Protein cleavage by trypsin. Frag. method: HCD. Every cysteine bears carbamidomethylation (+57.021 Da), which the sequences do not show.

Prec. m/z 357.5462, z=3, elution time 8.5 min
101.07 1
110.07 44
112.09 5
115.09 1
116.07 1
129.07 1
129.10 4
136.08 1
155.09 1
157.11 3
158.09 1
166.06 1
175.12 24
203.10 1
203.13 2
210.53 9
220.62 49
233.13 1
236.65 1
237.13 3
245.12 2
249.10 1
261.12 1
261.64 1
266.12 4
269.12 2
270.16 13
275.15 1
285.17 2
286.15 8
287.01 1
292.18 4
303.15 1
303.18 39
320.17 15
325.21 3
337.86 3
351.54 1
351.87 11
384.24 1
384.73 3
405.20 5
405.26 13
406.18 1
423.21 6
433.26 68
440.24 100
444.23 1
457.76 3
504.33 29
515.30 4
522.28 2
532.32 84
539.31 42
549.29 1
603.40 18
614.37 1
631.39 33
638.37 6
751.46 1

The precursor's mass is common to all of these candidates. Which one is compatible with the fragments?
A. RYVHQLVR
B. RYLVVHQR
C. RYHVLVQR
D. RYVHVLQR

Answer: B

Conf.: almost certain, 99%
Fragment ions: y1 at 175.12, y2 at 303.18, y3 at 440.24, y3(2+) at 220.62, y4 at 539.31, y4(2+) at 270.16, y5 at 638.37, y6 at 751.46, y7(2+) at 457.76, b2 at 320.17, b3 at 433.26, b4 at 532.32, b5 at 631.39, b6(2+) at 384.73, y1-H2O at 157.11, y1-NH3 at 158.09, y2-H2O at 285.17, y2-NH3 at 286.15, y3-NH3 at 423.21, y4-NH3 at 522.28, y4-NH3(2+) at 261.64, b2-NH3 at 303.15, b4-NH3 at 515.30, b5-NH3 at 614.37, a2 at 292.18, a3 at 405.26, a4 at 504.33, a5 at 603.40, precursor-H2O(3+) at 351.54, precursor-NH3(3+) at 351.87, int. VH at 237.13, int. HQ at 266.12, imm Q at 101.07, imm H at 110.07, imm R-NH3 at 112.09, imm Y at 136.08